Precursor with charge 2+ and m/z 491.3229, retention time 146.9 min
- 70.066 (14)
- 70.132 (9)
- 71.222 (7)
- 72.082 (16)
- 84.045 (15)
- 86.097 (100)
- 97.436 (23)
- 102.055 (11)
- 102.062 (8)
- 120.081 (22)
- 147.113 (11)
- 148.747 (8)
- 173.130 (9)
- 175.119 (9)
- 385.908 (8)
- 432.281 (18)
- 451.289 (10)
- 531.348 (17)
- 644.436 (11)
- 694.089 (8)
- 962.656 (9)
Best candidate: [-17.0265]-QLLLVALTK
Certainty: 99%
Modifications: cyclisation to pyroglutamate on the N-terminus; Error: +4.3 ppm; Explained intensity: 58%; Bonds covered: 4 of 8; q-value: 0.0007; Source protein: URB2 ribosome biogenesis 2 homolog (S. cerevisiae) (Urb2, E9Q7L1); Organism: Mus musculus; Neutral mass: 980.631 Da; Stretches of unproven order: Q1-L3, A6-T8
Peaks accounted for: 147.113 is y1 | 432.281 is y4 | 531.348 is y5 | 644.436 is y6 | 451.289 is b4 | 84.045 is a1 | 72.082 is immonium V | 86.097 is immonium L/I

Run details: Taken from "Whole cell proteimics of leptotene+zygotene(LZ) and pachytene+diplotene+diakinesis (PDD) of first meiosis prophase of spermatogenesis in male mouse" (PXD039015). The sample was prepared from Mus musculus. The digesting enzyme was trypsin. MS instrument: Q Exactive Plus | fragmentation: HCD.